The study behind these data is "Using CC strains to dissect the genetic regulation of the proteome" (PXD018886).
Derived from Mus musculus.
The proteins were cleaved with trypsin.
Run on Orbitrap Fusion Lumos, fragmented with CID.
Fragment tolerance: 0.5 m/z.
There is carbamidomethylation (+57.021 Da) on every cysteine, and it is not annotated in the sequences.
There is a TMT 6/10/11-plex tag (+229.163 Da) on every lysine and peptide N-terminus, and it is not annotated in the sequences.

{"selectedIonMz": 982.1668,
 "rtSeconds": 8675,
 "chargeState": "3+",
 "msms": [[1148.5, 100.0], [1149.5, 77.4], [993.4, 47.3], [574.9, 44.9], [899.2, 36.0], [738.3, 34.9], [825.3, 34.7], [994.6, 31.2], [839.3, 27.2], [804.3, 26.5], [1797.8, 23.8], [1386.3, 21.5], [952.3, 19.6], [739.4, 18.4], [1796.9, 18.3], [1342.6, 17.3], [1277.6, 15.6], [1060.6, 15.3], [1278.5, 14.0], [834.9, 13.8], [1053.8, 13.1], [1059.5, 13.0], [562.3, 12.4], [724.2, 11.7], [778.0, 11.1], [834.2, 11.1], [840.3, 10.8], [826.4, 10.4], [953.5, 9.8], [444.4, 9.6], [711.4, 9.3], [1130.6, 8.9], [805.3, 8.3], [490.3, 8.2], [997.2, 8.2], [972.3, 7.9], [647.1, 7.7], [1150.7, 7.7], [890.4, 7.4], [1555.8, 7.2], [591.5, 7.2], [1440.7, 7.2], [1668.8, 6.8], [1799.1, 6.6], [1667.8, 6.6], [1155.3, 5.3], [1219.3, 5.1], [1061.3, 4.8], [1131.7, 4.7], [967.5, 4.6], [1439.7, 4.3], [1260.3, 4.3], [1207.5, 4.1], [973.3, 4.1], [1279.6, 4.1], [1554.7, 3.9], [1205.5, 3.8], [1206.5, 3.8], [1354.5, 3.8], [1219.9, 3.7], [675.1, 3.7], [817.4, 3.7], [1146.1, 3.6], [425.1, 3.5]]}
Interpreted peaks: y4 at 490.3, y10²⁺ at 574.9, y6 at 724.2, b4 at 738.3, b4 13C at 739.4, b12²⁺ at 778.0, b5 at 825.3, b5 13C at 826.4, b13²⁺ at 834.9, y7 at 839.3, y7 13C at 840.3, b14²⁺ at 899.2, y8 at 952.3, y8 13C at 953.5, y17-H2O²⁺ at 967.5, b7 at 993.4, b7 13C at 994.6, b16²⁺ at 997.2, b17²⁺ at 1053.8, y19²⁺ at 1060.6, y10-H2O at 1130.6, y10-H2O 13C at 1131.7, y10 at 1148.5, y10 13C at 1149.5, b9 at 1205.5, y11 at 1277.6, y11 13C at 1278.5, b22²⁺ at 1342.6, b11 at 1439.7, b12 at 1554.7, b13 at 1667.8, b13 13C at 1668.8, b14 at 1796.9, b14 13C at 1797.8
Rank 1: TLFFSPAPDSFDLEPVLDSFDLSR 99%
Calculated monoisotopic mass: 2943.4745 Da
Share of listed intensity explained: 76%
Bonds covered: 13 of 23
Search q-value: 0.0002
Taxon: Mus musculus
Precursor neutral mass: 2943.479 Da
Residues the ladder does not order: T1-F4, P6-A7, P8-D9, S10-F11, P15-V16, S19-F20, D21-L22, S23-R24